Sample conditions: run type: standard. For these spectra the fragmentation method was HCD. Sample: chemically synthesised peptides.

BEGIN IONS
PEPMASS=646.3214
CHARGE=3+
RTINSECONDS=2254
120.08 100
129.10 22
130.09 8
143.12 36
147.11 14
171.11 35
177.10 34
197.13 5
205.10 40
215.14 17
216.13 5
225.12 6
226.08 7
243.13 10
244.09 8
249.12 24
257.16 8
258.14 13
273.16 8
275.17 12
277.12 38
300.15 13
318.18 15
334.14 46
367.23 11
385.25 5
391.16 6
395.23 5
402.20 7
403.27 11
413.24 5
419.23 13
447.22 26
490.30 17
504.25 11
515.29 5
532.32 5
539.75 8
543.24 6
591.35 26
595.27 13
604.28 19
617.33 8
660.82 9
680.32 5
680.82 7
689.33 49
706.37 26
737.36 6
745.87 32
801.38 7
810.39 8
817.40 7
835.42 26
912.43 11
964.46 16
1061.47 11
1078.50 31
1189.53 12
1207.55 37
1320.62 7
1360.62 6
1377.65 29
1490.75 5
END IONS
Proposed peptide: IGFEIGIENEEDTSKQK
Certainty: 99%
Other contenders: none
Mods: none; Theoretical neutral mass: 1935.9426 Da; Precursor error: -0.1 ppm; Share of listed intensity explained: 93%; Bonds covered: 16 of 16
Fragment annotation:
- y1, 147.11
- y2, 275.17
- y3, 403.27
- y4, 490.30
- y5, 591.35
- y6, 706.37
- y7, 835.42
- y8, 964.46
- y9, 1078.50
- y9^2, 539.75
- y10, 1207.55
- y10^2, 604.28
- y11, 1320.62
- y11^2, 660.82
- y12, 1377.65
- y12^2, 689.33
- y13, 1490.75
- y13^2, 745.87
- y14^2, 810.39
- y16^2, 912.43
- b2, 171.11
- b3, 318.18
- b4, 447.22
- b6, 617.33
- y1-18, 129.10
- y1-17, 130.09
- y2-18, 257.16
- y2-17, 258.14
- y7-18, 817.40
- y9-17, 1061.47
- y10-18, 1189.53
- y10-18^2, 595.27
- y12-17, 1360.62
- y12-18^2, 680.32
- y12-17^2, 680.82
- y13-17^2, 737.36
- y14-18^2, 801.38
- a2, 143.12
- a4, 419.23
- internal-GF-28, 177.10
- internal-GF, 205.10
- internal-EI-28, 215.14
- internal-SK, 216.13
- internal-EI-18, 225.12
- internal-EN-18, 226.08
- internal-EI, 243.13
- internal-EN, 244.09
- internal-FE-28, 249.12
- internal-FE, 277.12
- internal-EIG, 300.15
- internal-GFE, 334.14
- internal-EIGI, 413.24
- imm F, 120.08